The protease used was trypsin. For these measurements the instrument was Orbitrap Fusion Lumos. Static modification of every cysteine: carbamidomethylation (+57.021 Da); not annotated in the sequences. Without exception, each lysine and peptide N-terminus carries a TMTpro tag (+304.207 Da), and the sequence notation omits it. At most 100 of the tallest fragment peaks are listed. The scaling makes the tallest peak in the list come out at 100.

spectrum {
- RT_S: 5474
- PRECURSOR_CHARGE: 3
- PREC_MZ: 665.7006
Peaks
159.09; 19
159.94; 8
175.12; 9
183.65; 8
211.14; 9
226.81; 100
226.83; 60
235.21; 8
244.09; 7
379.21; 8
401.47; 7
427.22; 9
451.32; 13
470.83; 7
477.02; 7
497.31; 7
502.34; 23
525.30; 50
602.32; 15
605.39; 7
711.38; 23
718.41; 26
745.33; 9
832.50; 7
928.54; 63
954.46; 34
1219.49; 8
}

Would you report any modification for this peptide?
No.

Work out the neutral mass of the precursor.
In daltons, 1994.080, from (m/z − 1.00728) × 3.

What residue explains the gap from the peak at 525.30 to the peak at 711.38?
Delta = 186.08; match: tryptophan (W) (residue mass 186.08).

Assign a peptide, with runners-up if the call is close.
GYWQDLPLTDILTR, 0.99

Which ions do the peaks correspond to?
Imm-W (159.09), y1 (175.12), internal-LP (211.14), internal-QD (244.09), internal-PLTD (427.22), y4 (502.34), b2 (525.30), b3 (711.38), y6 (718.41), y8 (928.54), b5 (954.46)

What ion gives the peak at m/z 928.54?
You are looking at y8 at m/z 928.54, which corresponds to the last 8 residues (PLTDILTR), charge 1+.

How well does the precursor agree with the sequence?
Referenced to the computed m/z of 665.7005, the error is +0.1 ppm.